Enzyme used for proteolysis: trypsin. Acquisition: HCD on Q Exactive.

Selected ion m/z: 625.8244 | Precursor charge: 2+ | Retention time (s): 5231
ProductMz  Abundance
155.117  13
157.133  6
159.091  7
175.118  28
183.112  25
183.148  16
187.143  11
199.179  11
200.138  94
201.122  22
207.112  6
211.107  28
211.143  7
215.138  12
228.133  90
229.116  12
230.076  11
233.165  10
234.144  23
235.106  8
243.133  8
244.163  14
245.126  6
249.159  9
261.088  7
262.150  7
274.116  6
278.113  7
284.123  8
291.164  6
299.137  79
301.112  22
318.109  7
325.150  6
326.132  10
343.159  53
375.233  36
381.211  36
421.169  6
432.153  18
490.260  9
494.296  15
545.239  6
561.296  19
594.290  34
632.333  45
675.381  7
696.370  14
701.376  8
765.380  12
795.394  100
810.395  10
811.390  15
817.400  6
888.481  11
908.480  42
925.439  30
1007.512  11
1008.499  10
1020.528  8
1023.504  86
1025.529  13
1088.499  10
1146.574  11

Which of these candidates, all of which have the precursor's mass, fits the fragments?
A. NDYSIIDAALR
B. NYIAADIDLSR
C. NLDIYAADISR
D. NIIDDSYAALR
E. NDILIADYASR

The answer is C, NLDIYAADISR.

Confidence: near certain
Explained peaks:
795.394,y7+
200.138,a2+
228.133,b2+
1023.504,y9+
343.159,b3+
632.333,y6+
908.480,y8+
375.233,y3+
175.118,y1+
211.107,b2-NH3+
183.112,internal IS-H2O
201.122,internal IS
561.296,y5+
229.116,internal LD
326.132,b3-NH3+
490.260,y4+
235.106,internal YA
262.150,y2+
421.169,internal YAAD
245.126,y2-NH3+
325.150,b3-H2O+
207.112,internal YA-CO